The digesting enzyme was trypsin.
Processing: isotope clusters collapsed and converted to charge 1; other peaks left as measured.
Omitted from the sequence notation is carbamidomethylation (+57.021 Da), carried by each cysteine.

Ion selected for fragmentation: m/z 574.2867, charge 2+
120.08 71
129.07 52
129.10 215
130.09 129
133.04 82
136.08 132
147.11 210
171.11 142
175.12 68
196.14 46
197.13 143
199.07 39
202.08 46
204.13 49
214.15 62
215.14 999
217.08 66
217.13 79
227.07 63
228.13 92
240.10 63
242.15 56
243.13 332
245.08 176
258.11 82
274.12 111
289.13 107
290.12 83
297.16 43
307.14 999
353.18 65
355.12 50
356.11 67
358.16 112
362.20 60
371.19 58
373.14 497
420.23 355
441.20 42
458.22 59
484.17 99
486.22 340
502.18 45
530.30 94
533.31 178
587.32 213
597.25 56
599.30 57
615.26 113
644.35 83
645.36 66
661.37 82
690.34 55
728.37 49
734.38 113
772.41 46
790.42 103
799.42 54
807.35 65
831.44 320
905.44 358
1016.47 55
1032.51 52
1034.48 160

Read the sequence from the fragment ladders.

In neutral form, the 2+ precursor at m/z 574.2867 has a mass of 1146.559 Da.

y series from the C-terminal end, starting value H2O + H+ (19.018):
y1 147.11: +128.09 = K
y2 307.14: +160.03 = C(+57.02)
y3 420.23: +113.09 = L/I
y4 533.31: +113.08 = L/I
y5 661.37: +128.06 = Q
y6 790.42: +129.05 = E
y7 905.44: +115.02 = D
y8 1034.48: +129.04 = E
What remains between the final y ion and the whole peptide (MH+)? 113.09 = L/I

b ions read from the N-terminal end; the starting point is a proton (1.007):
b2 243.13: +242.12 = perhaps E + L/I, or K + N (order unknown)
b3 358.16: +115.03 = D
b5 615.26: +257.10 = perhaps A + W, or C(+57.02) + P, or E + Q (order unknown)

With a calculated mass of 1146.559 Da, LEDEQLICK is the matched peptide. These steps cannot tell L from I.

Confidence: 0.99
Ions assigned: 129.10 = y1-H2O | 130.09 = y1-NH3 | 133.04 = C(cam) immonium | 147.11 = y1 | 214.15 = int QL-CO | 215.14 = a2 | 217.08 = int ED-CO | 227.07 = int ED-H2O | 240.10 = int EQ-H2O | 242.15 = int QL | 243.13 = b2 | 245.08 = int ED | 258.11 = int EQ | 274.12 = int IC | 289.13 = y2-H2O | 290.12 = y2-NH3 | 307.14 = y2 | 353.18 = int EQL-H2O | 355.12 = int DEQ-H2O | 358.16 = b3 | 371.19 = int EQL | 373.14 = int DEQ | 420.23 = y3 | 486.22 = int DEQL | 502.18 = int EDEQ | 533.31 = y4 | 597.25 = b5-H2O | 615.26 = b5 | 644.35 = y5-NH3 | 661.37 = y5 | 772.41 = y6-H2O | 790.42 = y6 | 905.44 = y7 | 1016.47 = y8-H2O | 1034.48 = y8